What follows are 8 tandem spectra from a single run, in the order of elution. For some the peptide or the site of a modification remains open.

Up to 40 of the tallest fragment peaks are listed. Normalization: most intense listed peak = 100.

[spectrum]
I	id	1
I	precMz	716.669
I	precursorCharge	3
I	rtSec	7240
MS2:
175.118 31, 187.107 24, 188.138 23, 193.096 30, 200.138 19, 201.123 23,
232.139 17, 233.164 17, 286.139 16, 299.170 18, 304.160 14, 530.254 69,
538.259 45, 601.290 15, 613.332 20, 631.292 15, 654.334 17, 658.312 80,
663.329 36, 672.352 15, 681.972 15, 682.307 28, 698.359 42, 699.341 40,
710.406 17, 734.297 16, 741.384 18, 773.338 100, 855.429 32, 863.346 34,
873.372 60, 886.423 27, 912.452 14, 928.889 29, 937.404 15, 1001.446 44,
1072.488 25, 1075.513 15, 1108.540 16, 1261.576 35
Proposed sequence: unknown

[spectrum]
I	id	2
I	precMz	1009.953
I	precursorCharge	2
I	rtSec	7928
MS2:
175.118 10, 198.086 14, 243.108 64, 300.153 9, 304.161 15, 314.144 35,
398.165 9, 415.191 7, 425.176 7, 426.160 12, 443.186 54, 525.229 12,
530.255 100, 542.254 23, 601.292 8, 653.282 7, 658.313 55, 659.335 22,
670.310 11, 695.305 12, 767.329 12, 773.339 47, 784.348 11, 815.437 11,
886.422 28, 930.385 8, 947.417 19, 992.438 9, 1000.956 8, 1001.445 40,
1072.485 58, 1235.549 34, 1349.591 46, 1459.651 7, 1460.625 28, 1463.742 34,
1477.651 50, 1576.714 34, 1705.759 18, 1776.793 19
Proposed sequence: (cam)-GQAEVQNYADIDGAPEER
Posterior probability: 0.25
Alternative assignments: none
Marked peaks:
m/z 175.118: y1
m/z 243.108: b2
m/z 300.153: internal AEV
m/z 304.161: y2
m/z 314.144: b3
m/z 415.191: y3-H2O
m/z 425.176: b4-H2O
m/z 426.160: b4-NH3
m/z 443.186: b4
m/z 525.229: b5-NH3
m/z 530.255: y4
m/z 542.254: b5
m/z 601.292: y5
m/z 653.282: b6-NH3
m/z 658.313: y6
m/z 670.310: b6
m/z 767.329: b7-NH3
m/z 773.339: y7
m/z 784.348: b7
m/z 886.422: y8
m/z 930.385: b8-NH3
m/z 947.417: b8
m/z 1001.445: y9
m/z 1072.485: y10
m/z 1235.549: y11
m/z 1349.591: y12
m/z 1460.625: y13-NH3
m/z 1477.651: y13
m/z 1576.714: y14
m/z 1705.759: y15
m/z 1776.793: y16

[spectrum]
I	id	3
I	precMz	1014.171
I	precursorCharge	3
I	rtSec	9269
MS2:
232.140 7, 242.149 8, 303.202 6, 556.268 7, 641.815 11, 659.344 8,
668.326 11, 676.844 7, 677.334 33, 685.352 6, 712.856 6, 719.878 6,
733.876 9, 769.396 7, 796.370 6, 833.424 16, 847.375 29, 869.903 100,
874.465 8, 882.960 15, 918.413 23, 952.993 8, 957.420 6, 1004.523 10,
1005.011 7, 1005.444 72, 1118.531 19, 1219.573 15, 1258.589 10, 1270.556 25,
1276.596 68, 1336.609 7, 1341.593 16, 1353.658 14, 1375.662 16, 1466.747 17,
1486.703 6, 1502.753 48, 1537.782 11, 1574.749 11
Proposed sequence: IQEN(deam)AKPIADSNAIAQVGTISAGNDEEVGK
Posterior probability: 0.55
Alternative assignments: IQENAKPIADSN(deam)AIAQVGTISAGNDEEVGK, 0.30
Positional isomers that this scan does not fully resolve.
Marked peaks under the best match:
m/z 242.149: b2
m/z 303.202: y3
m/z 641.815: b12²⁺
m/z 668.326: b6-NH3
m/z 677.334: b13²⁺
m/z 685.352: b6
m/z 733.876: b14²⁺
m/z 769.396: b15²⁺
m/z 833.424: b16²⁺
m/z 847.375: y8
m/z 882.960: b17²⁺
m/z 918.413: y9
m/z 952.993: b19-H2O²⁺
m/z 1005.444: y10
m/z 1118.531: y11
m/z 1219.573: y12
m/z 1258.589: y13-H2O
m/z 1276.596: y13
m/z 1353.658: b13
m/z 1375.662: y14
m/z 1466.747: b14
m/z 1486.703: y15-NH3
m/z 1537.782: b15
m/z 1574.749: y16

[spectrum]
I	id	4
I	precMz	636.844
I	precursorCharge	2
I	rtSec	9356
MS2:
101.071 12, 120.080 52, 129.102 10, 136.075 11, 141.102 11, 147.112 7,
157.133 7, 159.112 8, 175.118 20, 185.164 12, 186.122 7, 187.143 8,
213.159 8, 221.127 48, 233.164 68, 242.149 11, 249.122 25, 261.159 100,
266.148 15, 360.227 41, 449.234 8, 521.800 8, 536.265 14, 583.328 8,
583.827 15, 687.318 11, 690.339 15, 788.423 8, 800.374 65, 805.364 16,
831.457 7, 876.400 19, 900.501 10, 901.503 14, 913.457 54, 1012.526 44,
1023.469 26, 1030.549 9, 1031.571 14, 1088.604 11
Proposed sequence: LFVLYTSGSTGK
Posterior probability: 0.99
Alternative assignments: none
Chemical formula: C59H93N13O18
Explained intensity: 58%
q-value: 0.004
Order taken from the database: L1-F2, Y5-T6, G8-G11
Marked peaks:
m/z 120.080: immonium F
m/z 129.102: y1-H2O
m/z 136.075: immonium Y
m/z 147.112: y1
m/z 185.164: internal VL-CO
m/z 186.122: y2-H2O
m/z 213.159: internal VL
m/z 233.164: a2
m/z 261.159: b2
m/z 360.227: b3
m/z 449.234: y5
m/z 536.265: y6
m/z 800.374: y8
m/z 913.457: y9
m/z 1012.526: y10

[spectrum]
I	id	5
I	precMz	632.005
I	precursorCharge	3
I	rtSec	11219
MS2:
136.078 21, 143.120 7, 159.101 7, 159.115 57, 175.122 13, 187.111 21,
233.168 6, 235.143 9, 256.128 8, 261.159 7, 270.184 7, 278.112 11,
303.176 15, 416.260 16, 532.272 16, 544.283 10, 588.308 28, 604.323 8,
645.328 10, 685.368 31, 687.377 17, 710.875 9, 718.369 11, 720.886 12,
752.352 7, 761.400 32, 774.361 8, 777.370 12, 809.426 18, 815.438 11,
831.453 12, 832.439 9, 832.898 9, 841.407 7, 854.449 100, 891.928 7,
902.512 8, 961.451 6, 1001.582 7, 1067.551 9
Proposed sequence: SVSVTNVGTVLQVGDGIAR and a sodium ion in place of a proton (+21.982 Da), position not fixed by the fragments
Posterior probability: 0.40
Alternative assignments: none
Marked peaks:
m/z 159.115: a2
m/z 175.122: y1
m/z 187.111: b2
m/z 256.128: b3-H2O
m/z 416.260: y4
m/z 588.308: b6
m/z 604.323: y12²⁺
m/z 687.377: b7
m/z 710.875: y14²⁺
m/z 761.400: y15²⁺
m/z 854.449: y17²⁺

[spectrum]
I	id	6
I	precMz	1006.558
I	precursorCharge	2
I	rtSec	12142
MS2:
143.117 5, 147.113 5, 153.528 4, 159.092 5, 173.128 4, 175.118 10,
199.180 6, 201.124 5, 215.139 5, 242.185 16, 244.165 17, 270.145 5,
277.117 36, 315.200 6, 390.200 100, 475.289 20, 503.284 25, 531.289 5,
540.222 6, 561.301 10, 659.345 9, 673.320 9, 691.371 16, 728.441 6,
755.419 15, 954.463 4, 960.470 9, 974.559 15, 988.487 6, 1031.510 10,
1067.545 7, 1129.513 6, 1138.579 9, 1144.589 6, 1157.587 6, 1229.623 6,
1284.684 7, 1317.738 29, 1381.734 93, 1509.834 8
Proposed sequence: FELIKPPTDVDVVMIAPK
Posterior probability: 0.85
Alternative assignments: FELIKPPADVDVLM(ox)IAPK, 0.05
The evidence is split between these peptides.
Chemical formula: C94H154N20O26S
Explained intensity: 64%
Order taken from the database: F1-E2, P7-I15
Marked peaks under the best match:
m/z 147.113: y1
m/z 242.185: internal IK
m/z 244.165: y2
m/z 277.117: b2
m/z 315.200: y3
m/z 390.200: b3
m/z 475.289: a4
m/z 503.284: b4
m/z 691.371: y13²⁺
m/z 755.419: y14²⁺
m/z 1284.684: y12
m/z 1381.734: y13
m/z 1509.834: y14

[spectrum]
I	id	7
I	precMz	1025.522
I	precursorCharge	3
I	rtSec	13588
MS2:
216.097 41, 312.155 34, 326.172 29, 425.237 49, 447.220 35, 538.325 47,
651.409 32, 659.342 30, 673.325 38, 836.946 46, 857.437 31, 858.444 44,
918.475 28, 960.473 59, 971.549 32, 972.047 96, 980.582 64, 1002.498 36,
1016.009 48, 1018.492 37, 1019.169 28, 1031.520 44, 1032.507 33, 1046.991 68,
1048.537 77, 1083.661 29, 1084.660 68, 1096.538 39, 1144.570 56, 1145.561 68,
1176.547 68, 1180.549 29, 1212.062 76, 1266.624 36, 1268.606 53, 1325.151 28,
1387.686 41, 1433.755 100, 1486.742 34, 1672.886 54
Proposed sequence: LPDVLLAC(cam)VGGGSNAM(ox)GLFHPFVQDTSVR isolated at M+1
Posterior probability: 0.85
Alternative assignments: none
Chemical formula: C135H213N37O41S2
Explained intensity: 38%
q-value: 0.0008
Order taken from the database: L1-D3, G11-H20, P21-R29
Marked peaks:
m/z 312.155: internal PDV
m/z 326.172: b3
m/z 425.237: b4
m/z 538.325: b5
m/z 651.409: b6
m/z 1018.492: y19²⁺
m/z 1019.169: precursor-H2O³⁺
m/z 1031.520: y9-NH3
m/z 1046.991: y20²⁺
m/z 1048.537: y9
m/z 1096.538: y21²⁺
m/z 1176.547: y22²⁺
m/z 1212.062: y23²⁺
m/z 1268.606: y24²⁺
m/z 1325.151: y25²⁺

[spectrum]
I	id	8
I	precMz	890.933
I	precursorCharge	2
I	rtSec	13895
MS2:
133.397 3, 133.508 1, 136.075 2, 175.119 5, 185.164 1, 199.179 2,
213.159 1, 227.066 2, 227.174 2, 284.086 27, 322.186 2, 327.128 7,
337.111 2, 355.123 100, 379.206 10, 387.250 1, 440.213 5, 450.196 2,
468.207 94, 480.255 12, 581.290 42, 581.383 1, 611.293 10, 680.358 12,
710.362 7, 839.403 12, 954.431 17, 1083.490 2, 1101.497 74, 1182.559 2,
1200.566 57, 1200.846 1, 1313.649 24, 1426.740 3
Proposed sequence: EN(-nh3)GALLVFDEVMTGFR
Posterior probability: 0.70
Alternative assignments: none
Marked peaks:
m/z 175.119: y1
m/z 185.164: internal LV-CO
m/z 199.179: internal LL-CO
m/z 213.159: internal LV
m/z 227.066: b2
m/z 227.174: internal LL
m/z 284.086: b3
m/z 322.186: y2
m/z 327.128: a4
m/z 337.111: b4-H2O
m/z 355.123: b4
m/z 379.206: y3
m/z 440.213: a5
m/z 450.196: b5-H2O
m/z 468.207: b5
m/z 480.255: y4
m/z 581.290: b6
m/z 611.293: y5
m/z 680.358: b7
m/z 710.362: y6
m/z 839.403: y7
m/z 954.431: y8
m/z 1083.490: y9-H2O
m/z 1101.497: y9
m/z 1182.559: y10-H2O
m/z 1200.566: y10
m/z 1313.649: y11
m/z 1426.740: y12

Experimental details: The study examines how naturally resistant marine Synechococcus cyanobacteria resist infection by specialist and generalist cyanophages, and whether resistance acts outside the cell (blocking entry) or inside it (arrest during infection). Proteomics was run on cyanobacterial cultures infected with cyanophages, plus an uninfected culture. Sample details: organism: Synechococcus; treatment: cyanophage infection. For digestion, trypsin was used. The measurements used Q Exactive as the mass spectrometer and HCD for fragmentation.